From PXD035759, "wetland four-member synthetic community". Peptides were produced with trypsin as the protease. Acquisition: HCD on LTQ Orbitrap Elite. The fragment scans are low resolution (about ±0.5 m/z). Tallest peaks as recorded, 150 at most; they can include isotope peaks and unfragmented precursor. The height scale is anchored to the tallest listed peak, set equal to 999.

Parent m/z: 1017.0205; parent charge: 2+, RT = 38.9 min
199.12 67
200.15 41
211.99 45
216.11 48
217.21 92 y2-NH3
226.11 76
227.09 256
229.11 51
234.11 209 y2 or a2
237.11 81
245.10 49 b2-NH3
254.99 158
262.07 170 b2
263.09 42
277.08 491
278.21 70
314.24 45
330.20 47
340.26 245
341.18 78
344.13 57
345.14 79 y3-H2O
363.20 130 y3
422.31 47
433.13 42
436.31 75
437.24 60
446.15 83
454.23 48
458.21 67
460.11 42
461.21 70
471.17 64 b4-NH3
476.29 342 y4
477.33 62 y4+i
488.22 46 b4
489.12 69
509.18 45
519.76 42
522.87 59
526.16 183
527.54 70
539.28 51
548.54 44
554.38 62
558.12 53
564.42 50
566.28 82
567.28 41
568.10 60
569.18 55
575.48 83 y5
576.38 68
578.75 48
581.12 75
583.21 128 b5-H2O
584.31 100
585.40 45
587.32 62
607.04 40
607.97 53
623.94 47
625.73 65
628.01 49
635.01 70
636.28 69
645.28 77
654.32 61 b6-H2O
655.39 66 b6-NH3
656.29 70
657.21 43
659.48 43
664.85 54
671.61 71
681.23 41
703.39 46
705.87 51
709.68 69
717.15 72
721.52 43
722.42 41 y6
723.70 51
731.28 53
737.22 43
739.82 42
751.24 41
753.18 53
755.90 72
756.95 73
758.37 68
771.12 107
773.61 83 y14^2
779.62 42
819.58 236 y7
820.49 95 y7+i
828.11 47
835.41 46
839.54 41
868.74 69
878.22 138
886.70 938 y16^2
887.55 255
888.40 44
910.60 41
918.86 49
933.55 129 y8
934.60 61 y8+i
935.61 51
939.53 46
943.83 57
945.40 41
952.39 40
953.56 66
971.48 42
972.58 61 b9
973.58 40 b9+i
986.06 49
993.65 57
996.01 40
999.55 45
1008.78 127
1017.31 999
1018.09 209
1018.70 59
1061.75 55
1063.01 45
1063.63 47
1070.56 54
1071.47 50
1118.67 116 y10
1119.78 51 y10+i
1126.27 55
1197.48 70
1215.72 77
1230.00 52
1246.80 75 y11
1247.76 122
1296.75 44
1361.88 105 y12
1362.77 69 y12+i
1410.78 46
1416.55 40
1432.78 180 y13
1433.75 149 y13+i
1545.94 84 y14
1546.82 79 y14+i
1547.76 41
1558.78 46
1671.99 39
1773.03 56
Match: FNPELADQGKNPFVLESK (confidence 0.99)
Mods: none
Molecular formula: C92H141N23O29
Theoretical neutral mass: 2032.0266 Da
Matched intensity: 31%
Bond coverage: 13 of 17
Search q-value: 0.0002
Protein match: Pyruvate:ferredoxin oxidoreductase (poR, Q726T1)
Measured neutral mass: 2032.026 Da
Order taken from the database: F1-N2, P3-E4, E16-K18